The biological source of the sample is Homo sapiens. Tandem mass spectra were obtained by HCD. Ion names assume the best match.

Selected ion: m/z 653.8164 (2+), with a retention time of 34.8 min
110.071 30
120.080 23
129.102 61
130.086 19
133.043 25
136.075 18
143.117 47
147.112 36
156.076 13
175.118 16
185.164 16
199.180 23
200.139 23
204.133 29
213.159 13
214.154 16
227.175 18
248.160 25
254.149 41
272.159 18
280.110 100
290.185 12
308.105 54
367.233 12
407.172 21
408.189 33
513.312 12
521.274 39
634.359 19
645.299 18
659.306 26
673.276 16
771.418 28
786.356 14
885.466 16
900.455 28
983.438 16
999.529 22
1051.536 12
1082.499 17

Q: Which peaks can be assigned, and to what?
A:
- y_1, 147.112
- y_2, 248.160
- y_3, 408.189
- y_4, 521.274
- y_5, 634.359
- y_6, 771.418
- y_7, 900.455
- y_8, 999.529
- b_2, 308.105
- b_3, 407.172
- b_5, 673.276
- b_6, 786.356
- y_1-H2O, 129.102
- y_1-NH3, 130.086
- a_1, 133.043
- a_2, 280.110
- parent-NH3^2, 645.299
- int. IL-CO, 199.180
- int. IL, 227.175
- imm. H, 110.071
- imm. F, 120.080

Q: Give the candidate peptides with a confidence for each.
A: C[+57.0215]FVEHILC[+57.0215]TK (0.99)

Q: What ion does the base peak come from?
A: Peak m/z 280.110 -> a_2: the first 2 residues (CF), charge 1+, minus CO.

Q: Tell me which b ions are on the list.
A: b2, b3, b5 and b6.